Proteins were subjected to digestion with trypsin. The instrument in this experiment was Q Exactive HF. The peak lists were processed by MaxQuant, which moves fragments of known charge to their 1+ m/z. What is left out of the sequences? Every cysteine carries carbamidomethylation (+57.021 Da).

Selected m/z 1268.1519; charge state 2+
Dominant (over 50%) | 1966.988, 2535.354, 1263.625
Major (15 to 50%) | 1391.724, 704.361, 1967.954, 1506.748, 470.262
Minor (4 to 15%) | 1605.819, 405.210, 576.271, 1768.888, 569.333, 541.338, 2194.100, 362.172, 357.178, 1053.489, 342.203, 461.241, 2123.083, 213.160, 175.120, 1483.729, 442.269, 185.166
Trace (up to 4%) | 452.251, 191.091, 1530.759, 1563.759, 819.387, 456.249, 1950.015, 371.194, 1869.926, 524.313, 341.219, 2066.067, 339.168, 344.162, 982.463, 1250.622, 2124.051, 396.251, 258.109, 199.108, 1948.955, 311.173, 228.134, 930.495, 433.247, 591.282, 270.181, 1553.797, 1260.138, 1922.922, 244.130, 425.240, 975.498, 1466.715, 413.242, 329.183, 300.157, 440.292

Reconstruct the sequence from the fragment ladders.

For the precursor at m/z 1268.1519 in charge state 2+, the neutral mass is 2534.289 Da.

y-ion series, C-terminus onward, starting at 19.018 (water plus a proton):
y1 175.120: +156.102 = R
y3 405.210: +230.090 = a gap that could be E + T, or M + V
y(n) 591.282: +186.072 = a gap that could be W, or A + D, or E + G
y(n) 704.361: +113.079 = L/I
y(n) 819.387: +115.026 = D
y(n) 982.463: +163.076 = Y
y(n) 1053.489: +71.026 = A
y(n) 1263.625: +210.136 = a gap that could be L/I + P
y(n) 1391.724: +128.099 = K
y(n) 1506.748: +115.024 = D
y(n) 1605.819: +99.071 = V
y(n) 1768.888: +163.069 = Y
y(n) 1869.926: +101.038 = T
y(n) 1966.988: +97.062 = P
y(n) 2066.067: +99.079 = V
y(n) 2123.083: +57.016 = G
Step from the final y ion to the whole peptide (MH+): 412.21 = a gap, left open

b ladder (N-terminus first), start = proton (1.007):
b2 213.160: +212.153 = a gap that could be L/I + V
b3 342.203: +129.043 = E
b4 413.242: +71.039 = A
b5 470.262: +57.020 = G
b6 569.333: +99.071 = V
b(n) 930.495: +361.162 = a gap, left open

That gives {212.153}EAGVPTYVDK{210.136}AYDL{186.072}{230.090}R; these steps do not settle the rest. Mass does not tell L from I, so L stands for either.

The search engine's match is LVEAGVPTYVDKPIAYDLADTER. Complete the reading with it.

The gap of 212.153 is LV, calculated 212.152.
The gap of 210.136 is PI, calculated 210.137.
The gap of 186.072 is AD, calculated 186.064.
The gap of 230.090 is TE, calculated 230.090.
Peptide mass: 2534.290 Da (calculated).

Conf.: very high, 99%
Marked peaks: 175.120 [y1], 405.210 [y3], 591.282 [y5], 704.361 [y6], 819.387 [y7], 982.463 [y8], 1053.489 [y9], 1263.625 [y11], 1391.724 [y12], 1506.748 [y13], 1605.819 [y14], 1768.888 [y15], 1869.926 [y16], 1966.988 [y17], 2066.067 [y18], 2123.083 [y19], 2194.100 [y20], 213.160 [b2], 342.203 [b3], 413.242 [b4], 470.262 [b5], 569.333 [b6], 930.495 [b9], 1948.955 [y17-H2O], 452.251 [b5-H2O], 185.166 [a2], 442.269 [a5], 541.338 [a6], 199.108 [int PT], 228.134 [int AGV], 244.130 [int DK], 258.109 [int EAG], 300.157 [int VEA], 344.162 [int PTY-H2O], 357.178 [int VEAG], 362.172 [int PTY], 461.241 [int VPTY], 576.271 [int PTYVD]